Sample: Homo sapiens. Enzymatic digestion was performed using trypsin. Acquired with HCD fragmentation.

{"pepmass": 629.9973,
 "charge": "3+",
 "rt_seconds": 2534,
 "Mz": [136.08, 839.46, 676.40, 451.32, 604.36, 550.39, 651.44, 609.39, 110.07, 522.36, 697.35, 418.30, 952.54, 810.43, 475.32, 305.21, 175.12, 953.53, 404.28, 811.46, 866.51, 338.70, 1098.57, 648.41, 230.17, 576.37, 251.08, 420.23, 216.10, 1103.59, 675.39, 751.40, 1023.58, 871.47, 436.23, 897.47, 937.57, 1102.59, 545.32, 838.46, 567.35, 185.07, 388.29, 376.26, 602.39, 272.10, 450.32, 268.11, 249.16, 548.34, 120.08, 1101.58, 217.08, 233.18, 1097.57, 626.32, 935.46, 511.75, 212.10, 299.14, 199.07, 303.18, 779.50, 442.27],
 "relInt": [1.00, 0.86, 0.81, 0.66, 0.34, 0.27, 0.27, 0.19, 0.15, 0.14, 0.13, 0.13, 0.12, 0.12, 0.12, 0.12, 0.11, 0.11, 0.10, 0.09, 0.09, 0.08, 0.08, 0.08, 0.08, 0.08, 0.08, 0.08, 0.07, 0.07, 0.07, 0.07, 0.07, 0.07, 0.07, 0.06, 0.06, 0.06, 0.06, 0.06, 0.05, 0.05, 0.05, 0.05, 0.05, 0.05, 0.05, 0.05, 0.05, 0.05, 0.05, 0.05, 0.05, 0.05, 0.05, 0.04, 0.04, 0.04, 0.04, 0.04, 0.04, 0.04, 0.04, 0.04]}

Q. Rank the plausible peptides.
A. (+304.21)-VYSSSSYLAQHWR
Confidence in the match: 0.99
Other possibilities: -

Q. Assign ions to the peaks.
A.
H immonium: 110.07
Y immonium: 136.08
y1: 175.12
intact tag: 305.21
b1: 404.28
b2: 567.35
y4: 626.32
y5: 697.35
y6: 810.43
b6-H2O: 897.47

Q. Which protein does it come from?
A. Zinc finger protein 766 (ZNF766, Q5HY98), residues 307 to 319.

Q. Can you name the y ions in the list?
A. y1, y4, y5 and y6.

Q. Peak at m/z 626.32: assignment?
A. The identity of the m/z 626.32 peak is y4: the last 4 residues (QHWR), charge 1+.